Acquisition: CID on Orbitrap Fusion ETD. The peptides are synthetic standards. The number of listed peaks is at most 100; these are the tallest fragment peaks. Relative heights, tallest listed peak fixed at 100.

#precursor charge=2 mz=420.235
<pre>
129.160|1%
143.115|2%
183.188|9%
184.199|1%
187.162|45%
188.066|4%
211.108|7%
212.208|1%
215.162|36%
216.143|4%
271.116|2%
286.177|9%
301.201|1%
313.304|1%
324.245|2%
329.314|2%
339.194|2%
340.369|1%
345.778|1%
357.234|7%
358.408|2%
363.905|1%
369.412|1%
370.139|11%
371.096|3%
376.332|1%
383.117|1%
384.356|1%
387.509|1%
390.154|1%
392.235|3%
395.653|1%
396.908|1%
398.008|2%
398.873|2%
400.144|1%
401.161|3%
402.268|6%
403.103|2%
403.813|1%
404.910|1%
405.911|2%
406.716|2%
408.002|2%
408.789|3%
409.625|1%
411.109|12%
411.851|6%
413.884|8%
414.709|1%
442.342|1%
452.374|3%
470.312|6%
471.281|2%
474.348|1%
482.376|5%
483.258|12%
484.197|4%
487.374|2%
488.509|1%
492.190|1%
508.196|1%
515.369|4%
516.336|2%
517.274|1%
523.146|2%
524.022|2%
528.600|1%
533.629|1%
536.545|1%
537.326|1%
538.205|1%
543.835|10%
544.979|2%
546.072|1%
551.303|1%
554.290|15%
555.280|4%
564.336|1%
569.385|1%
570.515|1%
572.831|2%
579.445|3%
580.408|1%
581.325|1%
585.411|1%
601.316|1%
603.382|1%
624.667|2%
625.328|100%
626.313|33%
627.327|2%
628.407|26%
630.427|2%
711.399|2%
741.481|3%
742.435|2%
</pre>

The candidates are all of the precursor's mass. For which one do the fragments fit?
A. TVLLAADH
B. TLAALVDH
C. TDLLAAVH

It's B: TLAALVDH.

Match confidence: 0.98
Marked peaks:
483.258  y4
554.290  y5
625.328  y6
286.177  b3
470.312  b5
569.385  b6
339.194  b4-18